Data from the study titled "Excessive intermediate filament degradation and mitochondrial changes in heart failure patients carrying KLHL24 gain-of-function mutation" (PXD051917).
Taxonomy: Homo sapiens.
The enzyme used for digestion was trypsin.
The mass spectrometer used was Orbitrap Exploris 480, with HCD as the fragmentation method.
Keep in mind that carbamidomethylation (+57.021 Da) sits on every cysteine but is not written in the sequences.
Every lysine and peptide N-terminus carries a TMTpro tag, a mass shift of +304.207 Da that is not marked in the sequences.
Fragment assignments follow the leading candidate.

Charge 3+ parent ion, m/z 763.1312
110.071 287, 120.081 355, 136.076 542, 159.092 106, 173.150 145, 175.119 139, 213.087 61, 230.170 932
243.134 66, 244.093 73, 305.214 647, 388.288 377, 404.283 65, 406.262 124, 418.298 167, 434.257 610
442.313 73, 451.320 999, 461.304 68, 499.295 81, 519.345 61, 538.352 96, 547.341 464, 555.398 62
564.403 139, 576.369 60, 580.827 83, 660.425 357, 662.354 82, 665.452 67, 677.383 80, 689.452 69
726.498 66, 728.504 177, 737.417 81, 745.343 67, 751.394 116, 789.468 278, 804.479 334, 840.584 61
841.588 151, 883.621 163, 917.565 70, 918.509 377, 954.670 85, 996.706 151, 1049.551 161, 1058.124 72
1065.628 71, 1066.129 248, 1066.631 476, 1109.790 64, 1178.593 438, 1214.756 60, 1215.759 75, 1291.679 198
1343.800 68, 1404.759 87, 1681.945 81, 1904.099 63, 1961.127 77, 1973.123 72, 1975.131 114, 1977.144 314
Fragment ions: {"y1": 451.320, "y2": 883.621, "y2²⁺": 442.313, "y3": 996.706, "y4": 1109.790, "y4²⁺": 555.398, "b1": 434.257, "b2": 547.341, "b3": 660.425, "b4": 789.468, "b5": 918.509, "b6": 1049.551, "b7": 1178.593, "b8": 1291.679, "b9": 1404.759, "a1": 406.262, "a2": 519.345, "cleaved tag": 305.214}
Match: ELLEEMEILKK
Assignment confidence: 0.99
Modified residues: only the fixed ones
Formula: C85[13C]21H182N16[15N]6O29S
Precursor error: +1.2 ppm
Matched intensity: 43%
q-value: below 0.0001
From protein: Serine/threonine-protein kinase MRCK beta (CDC42BPB, Q9Y5S2)
Location: 920-930
Precursor neutral mass: 2286.372 Da
Probable second peptide in the scan: LGLTDINEAYVETLK [z=3] - y2 564.403, y3 665.452, b4 689.452, b5 804.479, b6 917.565